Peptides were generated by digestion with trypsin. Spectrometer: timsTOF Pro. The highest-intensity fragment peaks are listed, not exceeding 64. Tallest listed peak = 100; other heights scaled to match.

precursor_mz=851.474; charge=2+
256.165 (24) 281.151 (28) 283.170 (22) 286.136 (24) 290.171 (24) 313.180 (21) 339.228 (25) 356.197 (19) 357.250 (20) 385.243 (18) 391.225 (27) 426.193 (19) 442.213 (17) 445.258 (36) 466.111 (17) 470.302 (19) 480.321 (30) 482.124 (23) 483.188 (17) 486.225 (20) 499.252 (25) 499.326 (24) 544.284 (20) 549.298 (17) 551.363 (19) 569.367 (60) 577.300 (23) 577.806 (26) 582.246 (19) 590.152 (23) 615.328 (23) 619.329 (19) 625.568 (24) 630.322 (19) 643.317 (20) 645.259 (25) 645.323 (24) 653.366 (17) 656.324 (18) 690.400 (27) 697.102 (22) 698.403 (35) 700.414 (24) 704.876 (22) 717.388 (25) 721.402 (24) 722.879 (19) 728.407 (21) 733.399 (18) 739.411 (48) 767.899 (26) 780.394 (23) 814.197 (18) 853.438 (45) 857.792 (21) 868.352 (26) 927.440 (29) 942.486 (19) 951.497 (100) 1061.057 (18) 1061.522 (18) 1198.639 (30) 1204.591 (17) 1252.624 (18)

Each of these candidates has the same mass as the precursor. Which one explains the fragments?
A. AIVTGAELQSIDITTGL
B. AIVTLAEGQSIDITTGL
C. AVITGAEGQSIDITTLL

Which one? B, AIVTLAEGQSIDITTGL.

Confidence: highly likely
Annotated peaks:
ion	m/z
b6	569.367
b7	698.403
b5-18	480.321
b12	1198.639
y4	391.225
y3	290.171
a4	357.250
b6-18	551.363
y6	619.329
b4	385.243
y12	1204.591